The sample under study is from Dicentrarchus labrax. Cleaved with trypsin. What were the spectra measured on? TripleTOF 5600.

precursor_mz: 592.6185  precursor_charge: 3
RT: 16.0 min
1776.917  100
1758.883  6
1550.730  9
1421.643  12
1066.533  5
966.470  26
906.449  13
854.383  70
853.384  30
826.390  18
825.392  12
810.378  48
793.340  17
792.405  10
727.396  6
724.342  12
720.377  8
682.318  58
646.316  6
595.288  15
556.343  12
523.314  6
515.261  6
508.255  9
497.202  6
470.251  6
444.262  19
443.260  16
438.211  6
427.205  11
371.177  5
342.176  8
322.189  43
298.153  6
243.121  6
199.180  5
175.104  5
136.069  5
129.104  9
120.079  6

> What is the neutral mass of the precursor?
1774.834 Da. Working: subtract the proton mass 1.00728 from the m/z, then multiply by 3.

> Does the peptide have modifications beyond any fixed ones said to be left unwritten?
No, none to report.

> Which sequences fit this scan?
FYREGAEIQSSADFR - 0.99

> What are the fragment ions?
120.08 = imm. F; 322.19 = y2; 508.26 = y4; 595.29 = y5; 682.32 = y6; 724.34 = b6; 793.34 = y7-NH3; 810.38 = y7; 825.39 = a7; 853.38 = b7; 906.45 = y8-NH3; 966.47 = b8

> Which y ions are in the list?
y2, y4, y5, y6 and y7.